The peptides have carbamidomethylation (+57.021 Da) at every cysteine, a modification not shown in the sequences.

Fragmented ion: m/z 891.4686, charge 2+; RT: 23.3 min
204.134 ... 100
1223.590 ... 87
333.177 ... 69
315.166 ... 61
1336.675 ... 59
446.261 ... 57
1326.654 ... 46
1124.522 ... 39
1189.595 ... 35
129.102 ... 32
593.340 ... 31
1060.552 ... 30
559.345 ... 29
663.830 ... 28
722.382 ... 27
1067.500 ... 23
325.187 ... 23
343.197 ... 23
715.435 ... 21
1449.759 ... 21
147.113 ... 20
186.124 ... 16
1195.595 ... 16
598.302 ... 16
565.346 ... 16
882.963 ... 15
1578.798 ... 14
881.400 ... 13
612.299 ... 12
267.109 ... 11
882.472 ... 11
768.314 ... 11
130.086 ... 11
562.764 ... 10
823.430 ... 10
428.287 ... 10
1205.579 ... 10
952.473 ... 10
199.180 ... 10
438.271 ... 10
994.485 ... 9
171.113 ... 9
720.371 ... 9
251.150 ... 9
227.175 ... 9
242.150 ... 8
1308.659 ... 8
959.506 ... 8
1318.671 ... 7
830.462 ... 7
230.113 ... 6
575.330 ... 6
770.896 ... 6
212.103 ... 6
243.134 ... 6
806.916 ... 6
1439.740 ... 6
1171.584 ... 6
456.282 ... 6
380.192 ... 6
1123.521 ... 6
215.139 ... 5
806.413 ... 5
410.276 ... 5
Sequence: LGATLHETEDGVIIEGK (confidence 99%)
Mods: none
Formula: C77H128N20O28
Mass error: +1.1 ppm
Matched intensity: 93%
Observed mass: 1780.923 Da
Residues whose order the peaks leave open: L1-G2
Peak annotations:
m/z 129.102: y_1-H2O
m/z 130.086: y_1-NH3
m/z 147.113: y_1
m/z 171.113: b_2
m/z 186.124: y_2-H2O
m/z 199.180: internal II-CO
m/z 204.134: y_2
m/z 212.103: internal GAT-H2O
m/z 215.139: internal TL
m/z 227.175: internal II
m/z 230.113: internal GAT
m/z 242.150: b_3
m/z 243.134: internal IE
m/z 251.150: internal LH
m/z 267.109: internal HE
m/z 315.166: y_3-H2O
m/z 325.187: b_4-H2O
m/z 333.177: y_3
m/z 343.197: b_4
m/z 380.192: internal LHE
m/z 428.287: a_5
m/z 438.271: b_5-H2O
m/z 446.261: y_4
m/z 456.282: b_5
m/z 559.345: y_5
m/z 562.764: b_11 2+
m/z 565.346: a_6
m/z 575.330: b_6-H2O
m/z 593.340: b_6
m/z 612.299: b_12 2+
m/z 663.830: y_12 2+
m/z 715.435: y_7
m/z 720.371: y_13 2+
m/z 722.382: b_7
m/z 770.896: y_14 2+
m/z 806.413: y_15 2+
m/z 806.916: y_15 2+ 13C
m/z 823.430: b_8
m/z 830.462: y_8
m/z 952.473: b_9
m/z 959.506: y_9
m/z 1060.552: y_10
m/z 1067.500: b_10
m/z 1124.522: b_11
m/z 1171.584: y_11-H2O
m/z 1189.595: y_11
m/z 1195.595: a_12
m/z 1205.579: b_12-H2O
m/z 1223.590: b_12
m/z 1318.671: b_13-H2O
m/z 1326.654: y_12
m/z 1336.675: b_13
m/z 1439.740: y_13
m/z 1449.759: b_14
m/z 1578.798: b_15

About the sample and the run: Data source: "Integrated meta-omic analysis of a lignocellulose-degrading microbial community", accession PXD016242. The sample: organism: SEM1b microbial consortium (Ruminiclostridium thermocellum, Coprothermobacter proteolyticus, Methanothermobacter thermautotrophicus and others); material: cells from culture; medium: spruce cellulose medium; time: 38 h. Proteins were cut into peptides with trypsin. The peptide ions were fragmented by HCD; the mass spectrometer was Q Exactive.